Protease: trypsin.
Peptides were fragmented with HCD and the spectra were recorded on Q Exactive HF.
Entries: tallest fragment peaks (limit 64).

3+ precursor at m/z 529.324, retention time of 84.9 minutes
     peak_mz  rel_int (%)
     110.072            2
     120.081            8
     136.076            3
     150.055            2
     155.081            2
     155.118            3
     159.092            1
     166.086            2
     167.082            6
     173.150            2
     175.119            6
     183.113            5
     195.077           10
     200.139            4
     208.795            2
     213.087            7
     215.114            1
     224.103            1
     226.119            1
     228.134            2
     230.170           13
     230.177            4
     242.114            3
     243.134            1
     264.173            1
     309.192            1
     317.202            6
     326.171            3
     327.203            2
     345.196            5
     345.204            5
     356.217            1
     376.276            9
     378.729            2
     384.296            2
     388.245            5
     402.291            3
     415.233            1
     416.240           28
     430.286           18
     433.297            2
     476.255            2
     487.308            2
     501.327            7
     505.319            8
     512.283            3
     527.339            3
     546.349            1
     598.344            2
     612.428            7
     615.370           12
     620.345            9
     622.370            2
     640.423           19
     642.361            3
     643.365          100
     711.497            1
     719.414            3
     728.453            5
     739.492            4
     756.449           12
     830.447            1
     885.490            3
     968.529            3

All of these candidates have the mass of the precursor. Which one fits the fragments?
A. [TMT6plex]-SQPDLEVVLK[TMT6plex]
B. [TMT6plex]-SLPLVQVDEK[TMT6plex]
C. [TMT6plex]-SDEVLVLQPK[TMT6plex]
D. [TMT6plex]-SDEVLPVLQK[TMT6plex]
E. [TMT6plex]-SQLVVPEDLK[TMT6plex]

Answer B: [TMT6plex]-SLPLVQVDEK[TMT6plex].

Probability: 0.99
Assigned peaks: 376.276 (y1); 505.319 (y2); 620.345 (y3); 719.414 (y4); 317.202 (b1); 430.286 (b2); 527.339 (b3); 640.423 (b4); 739.492 (b5); 487.308 (y2-H2O); 830.447 (y5-NH3); 415.233 (y5-H2O(2+)); 402.291 (a2); 612.428 (a4); 711.497 (a5); 327.203 (int VQV); 230.170 (intact tag)